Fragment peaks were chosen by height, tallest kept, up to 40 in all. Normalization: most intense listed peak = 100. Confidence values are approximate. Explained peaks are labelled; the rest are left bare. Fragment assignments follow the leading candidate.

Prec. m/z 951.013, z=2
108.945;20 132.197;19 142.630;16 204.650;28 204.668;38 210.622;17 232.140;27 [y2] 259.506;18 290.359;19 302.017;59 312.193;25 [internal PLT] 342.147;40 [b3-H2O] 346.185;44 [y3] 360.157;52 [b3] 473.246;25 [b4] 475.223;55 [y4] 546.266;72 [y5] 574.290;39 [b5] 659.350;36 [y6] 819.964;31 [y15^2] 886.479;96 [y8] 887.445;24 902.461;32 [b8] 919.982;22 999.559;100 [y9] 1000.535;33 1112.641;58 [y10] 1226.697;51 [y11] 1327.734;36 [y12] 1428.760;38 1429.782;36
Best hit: (fo)-FSPLTTNLINLLAENGR
Match probability: 80%
Could also be: FS(fo)PLTTNLINLLAENGR (prob. 10%)
The peaks do not settle the modification site.
Protein's organism: Homo sapiens
Measured neutral mass: 1900.011 Da

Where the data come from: The sample comes from Homo sapiens. Conditions of this sample: run type: pooled QC; method: Q Exactive HF-X, label-free data-dependent acquisition, unfractionated. Enzyme used for proteolysis: trypsin. The fragmentation method was HCD.